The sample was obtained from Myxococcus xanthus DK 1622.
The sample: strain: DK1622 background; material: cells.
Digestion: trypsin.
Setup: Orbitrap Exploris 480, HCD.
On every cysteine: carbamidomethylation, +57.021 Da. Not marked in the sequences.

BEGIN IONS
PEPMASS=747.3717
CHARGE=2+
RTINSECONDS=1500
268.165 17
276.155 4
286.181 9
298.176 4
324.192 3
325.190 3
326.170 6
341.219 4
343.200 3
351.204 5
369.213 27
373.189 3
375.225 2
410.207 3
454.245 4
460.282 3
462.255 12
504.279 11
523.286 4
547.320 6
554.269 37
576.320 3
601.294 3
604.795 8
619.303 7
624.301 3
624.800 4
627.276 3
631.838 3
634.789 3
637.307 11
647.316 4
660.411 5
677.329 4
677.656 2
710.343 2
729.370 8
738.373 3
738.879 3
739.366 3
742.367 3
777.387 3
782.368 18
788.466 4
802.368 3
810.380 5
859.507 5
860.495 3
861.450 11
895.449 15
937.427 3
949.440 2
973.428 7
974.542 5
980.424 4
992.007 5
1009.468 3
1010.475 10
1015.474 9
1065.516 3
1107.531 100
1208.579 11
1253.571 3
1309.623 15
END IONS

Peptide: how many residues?
Its length is 13 residues.

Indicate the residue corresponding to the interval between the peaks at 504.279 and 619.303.
Gap 115.024: aspartate (D), residue mass 115.027.

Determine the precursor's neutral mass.
Take the m/z, subtract 1.00728, multiply what remains by 2, and you get 1492.729 Da.

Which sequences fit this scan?
ALTTPDIYDTVER
Match probability: 0.90
Alternatives: n/a

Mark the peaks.
268.165 is b3-H2O | 286.181 is b3 | 326.170 is int. PDI | 369.213 is b4-H2O | 504.279 is y4 | 554.269 is y9^2+ | 601.294 is y5-H2O | 604.795 is y10^2+ | 619.303 is y5 | 738.373 is precursor-H2O^2+ | 738.879 is precursor-H2O^2+ isotope | 782.368 is y6 | 895.449 is y7 | 1010.475 is y8 | 1107.531 is y9 | 1208.579 is y10 | 1309.623 is y11